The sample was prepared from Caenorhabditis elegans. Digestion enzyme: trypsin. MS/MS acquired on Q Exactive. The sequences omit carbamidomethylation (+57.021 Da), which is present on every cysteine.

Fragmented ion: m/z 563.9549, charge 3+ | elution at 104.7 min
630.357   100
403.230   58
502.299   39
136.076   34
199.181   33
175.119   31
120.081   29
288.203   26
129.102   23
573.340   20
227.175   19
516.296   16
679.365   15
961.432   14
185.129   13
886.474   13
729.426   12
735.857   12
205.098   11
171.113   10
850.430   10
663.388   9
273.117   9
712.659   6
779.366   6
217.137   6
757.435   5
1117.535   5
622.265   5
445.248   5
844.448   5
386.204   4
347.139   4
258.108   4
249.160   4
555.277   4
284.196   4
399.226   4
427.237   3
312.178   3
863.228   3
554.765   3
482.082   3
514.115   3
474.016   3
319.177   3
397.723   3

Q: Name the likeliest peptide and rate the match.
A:
#1 IISMQEGSDVGAVLDR: high, 99%

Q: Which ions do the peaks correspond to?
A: int AV = 171.11; y1 = 175.12; a2 = 199.18; b2 = 227.18; int QE = 258.11; y2-NH3 = 273.12; int AVL = 284.20; int SMQ = 347.14; y3-NH3 = 386.20; int AVLD = 399.23; y3 = 403.23; b4-H2O = 427.24; b4 = 445.25; y4 = 502.30; y5 = 573.34; y6 = 630.36; y7 = 729.43; y8 = 844.45; b9 = 961.43

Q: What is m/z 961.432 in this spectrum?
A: The peak at m/z 961.432 is assigned to b9, which represents the first 9 residues (IISMQEGSD), charge 1+.

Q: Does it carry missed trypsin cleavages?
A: No.

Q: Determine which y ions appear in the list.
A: y1, y3, y4, y5, y6, y7 and y8.